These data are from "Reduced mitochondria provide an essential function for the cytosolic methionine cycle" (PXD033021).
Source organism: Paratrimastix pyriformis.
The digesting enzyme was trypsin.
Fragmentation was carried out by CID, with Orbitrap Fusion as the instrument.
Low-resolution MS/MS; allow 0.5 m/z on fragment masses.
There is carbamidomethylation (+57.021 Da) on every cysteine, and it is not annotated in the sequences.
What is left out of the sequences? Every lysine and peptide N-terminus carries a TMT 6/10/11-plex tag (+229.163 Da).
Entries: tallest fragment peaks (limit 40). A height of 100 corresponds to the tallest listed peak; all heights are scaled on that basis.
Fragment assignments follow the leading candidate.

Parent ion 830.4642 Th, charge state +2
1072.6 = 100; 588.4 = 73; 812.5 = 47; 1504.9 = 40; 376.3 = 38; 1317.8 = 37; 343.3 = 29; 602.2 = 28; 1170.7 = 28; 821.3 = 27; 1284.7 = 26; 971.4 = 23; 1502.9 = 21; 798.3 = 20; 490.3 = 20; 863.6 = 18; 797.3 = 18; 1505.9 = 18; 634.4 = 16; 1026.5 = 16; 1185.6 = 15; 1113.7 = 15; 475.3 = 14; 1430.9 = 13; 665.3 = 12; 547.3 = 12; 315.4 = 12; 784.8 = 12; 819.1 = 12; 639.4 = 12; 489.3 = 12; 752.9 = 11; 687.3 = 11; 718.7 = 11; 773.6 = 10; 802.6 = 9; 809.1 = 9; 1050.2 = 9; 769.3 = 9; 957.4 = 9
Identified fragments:
* 376.3 = y1 +K
* 475.3 = y2 +V
* 588.4 = y3 +I
* 863.6 = y5 +CD
* 1026.5 = y6 +Y
* 1113.7 = y7 +S
* 1170.7 = y8 +G
* 1317.8 = y9 +F
* 343.3 = b1 +L
* 490.3 = b2 +F
* 547.3 = b3 +G
* 634.4 = b4 +S
* 957.4 = b6 +YC
* 1072.6 = b7 +D
* 1185.6 = b8 +I
* 1284.7 = b9 +V
* 315.4 = a1
* 821.3 = parent-H2O^2+
Potential peptides:
* LFGSYCDIVK (prob. 0.99)
Modifications: only the fixed ones
Formula: C71[13C]8H124N14[15N]2O20S
Calculated monoisotopic mass: 1658.9108 Da
Mass error: +1.9 ppm
Taxon: Paratrimastix pyriformis
Observed mass: 1658.914 Da
Order taken from the database: none